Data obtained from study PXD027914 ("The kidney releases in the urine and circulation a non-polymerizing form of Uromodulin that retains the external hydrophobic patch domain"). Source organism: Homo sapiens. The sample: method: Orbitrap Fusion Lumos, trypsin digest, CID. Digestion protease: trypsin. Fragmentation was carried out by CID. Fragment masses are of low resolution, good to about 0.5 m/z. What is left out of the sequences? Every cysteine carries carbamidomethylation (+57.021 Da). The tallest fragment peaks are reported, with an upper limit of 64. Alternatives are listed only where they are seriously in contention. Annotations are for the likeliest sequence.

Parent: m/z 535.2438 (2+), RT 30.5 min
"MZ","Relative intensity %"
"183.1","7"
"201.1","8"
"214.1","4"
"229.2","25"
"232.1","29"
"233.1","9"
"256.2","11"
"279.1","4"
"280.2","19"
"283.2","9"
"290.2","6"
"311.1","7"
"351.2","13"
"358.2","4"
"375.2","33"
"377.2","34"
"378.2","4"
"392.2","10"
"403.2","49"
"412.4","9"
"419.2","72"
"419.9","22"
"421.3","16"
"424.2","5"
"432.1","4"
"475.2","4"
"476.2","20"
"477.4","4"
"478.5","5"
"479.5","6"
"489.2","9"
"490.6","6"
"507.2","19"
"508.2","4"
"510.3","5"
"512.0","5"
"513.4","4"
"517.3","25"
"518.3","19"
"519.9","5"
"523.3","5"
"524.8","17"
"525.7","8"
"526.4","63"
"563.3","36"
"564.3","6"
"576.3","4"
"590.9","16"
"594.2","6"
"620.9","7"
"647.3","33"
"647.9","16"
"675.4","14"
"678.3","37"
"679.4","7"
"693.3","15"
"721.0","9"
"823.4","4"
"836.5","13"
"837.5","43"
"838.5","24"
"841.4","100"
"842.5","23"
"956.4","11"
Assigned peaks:
a2	201.1
b2	229.2
y2	290.2
y3	377.2
y3 isotope	378.2
b3	392.2
y7^2	421.3
y4	476.2
y4 isotope	477.4
b4-H2O	489.2
b4	507.2
b4 isotope	508.2
p-H2O^2	526.4
y5	563.3
y5 isotope	564.3
b5-H2O	576.3
b5	594.2
b6-H2O	675.4
y6	678.3
y6 isotope	679.4
b6	693.3
y7-H2O	823.4
y7	841.4
y7 isotope	842.5
y8	956.4
Peptide call: LDYDSVSDR
Probability: 99%
Modifications: none
Molecular formula: C44H68N12O19
Matched intensity: 45%
Cleavages seen: 7 of 8
Protein's organism: Homo sapiens
Termini: one end was not made by the enzyme
Stretches of unproven order: D8-R9